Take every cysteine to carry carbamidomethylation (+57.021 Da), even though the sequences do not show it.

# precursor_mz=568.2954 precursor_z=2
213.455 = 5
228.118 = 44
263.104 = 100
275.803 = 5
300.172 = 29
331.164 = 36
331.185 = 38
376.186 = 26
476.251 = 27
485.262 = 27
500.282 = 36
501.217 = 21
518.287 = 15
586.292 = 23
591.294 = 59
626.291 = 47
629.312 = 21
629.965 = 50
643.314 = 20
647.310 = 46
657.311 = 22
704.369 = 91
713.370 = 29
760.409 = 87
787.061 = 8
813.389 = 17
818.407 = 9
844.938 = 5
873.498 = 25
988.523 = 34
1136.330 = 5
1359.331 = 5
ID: FDILEEIEK
P(correct): 0.99
PTMs: none
Molecular formula: C52H82N10O18
Backbone bonds with an ion: 4 of 8
Species: Acetivibrio thermocellus
Precursor neutral mass: 1134.576 Da
Peak annotations: 263.104 b2, 376.186 b3, 485.262 internal-ILEE, 518.287 y4, 629.312 y5-H2O, 760.409 y6, 873.498 y7, 988.523 y8

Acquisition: The biological source of the sample is Acetivibrio thermocellus DSM 2360. Recorded for this sample: strain: DSM 2360; material: secretome; medium: MTC medium with cellobiose. enzyme=trypsin. Instrument for these spectra: timsTOF HT.